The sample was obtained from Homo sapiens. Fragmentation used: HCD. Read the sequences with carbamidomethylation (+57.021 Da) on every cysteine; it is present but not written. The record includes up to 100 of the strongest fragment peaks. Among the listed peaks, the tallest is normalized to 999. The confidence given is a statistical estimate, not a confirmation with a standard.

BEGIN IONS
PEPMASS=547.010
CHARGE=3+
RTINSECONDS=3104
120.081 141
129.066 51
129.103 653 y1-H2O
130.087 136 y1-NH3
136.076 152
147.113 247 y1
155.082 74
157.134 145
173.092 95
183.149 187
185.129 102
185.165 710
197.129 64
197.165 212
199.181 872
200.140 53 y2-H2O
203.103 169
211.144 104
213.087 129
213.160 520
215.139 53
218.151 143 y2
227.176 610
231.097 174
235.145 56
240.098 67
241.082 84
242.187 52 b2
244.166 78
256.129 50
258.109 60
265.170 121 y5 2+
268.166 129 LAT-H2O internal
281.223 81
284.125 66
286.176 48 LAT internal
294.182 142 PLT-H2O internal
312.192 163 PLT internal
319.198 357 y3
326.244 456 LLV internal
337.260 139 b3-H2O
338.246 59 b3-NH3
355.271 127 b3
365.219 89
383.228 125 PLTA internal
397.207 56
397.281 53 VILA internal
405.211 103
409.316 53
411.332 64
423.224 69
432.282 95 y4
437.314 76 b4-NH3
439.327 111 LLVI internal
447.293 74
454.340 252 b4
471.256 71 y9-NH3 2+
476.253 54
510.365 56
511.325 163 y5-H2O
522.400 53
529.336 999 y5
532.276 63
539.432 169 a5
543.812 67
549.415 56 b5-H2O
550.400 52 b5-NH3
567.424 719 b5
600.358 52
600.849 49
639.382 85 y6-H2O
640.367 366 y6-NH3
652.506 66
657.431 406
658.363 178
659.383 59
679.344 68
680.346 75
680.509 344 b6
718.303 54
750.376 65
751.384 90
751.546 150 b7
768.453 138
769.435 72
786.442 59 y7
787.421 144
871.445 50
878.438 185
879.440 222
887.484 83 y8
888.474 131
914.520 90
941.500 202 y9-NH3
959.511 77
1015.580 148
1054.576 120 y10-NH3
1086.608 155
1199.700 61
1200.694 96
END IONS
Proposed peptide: KLLVILATEQPLTAK at M+1
P(correct): 0.55
Not ruled out: KLLVILATEQ(+0.98)PLTAK (prob. 0.35)
Deamidation and a 13C precursor both add about 1 Da.
Protein: Nucleotide exchange factor SIL1 (SIL1, Q9H173) | Protein positions: 272-286 | Organism: Homo sapiens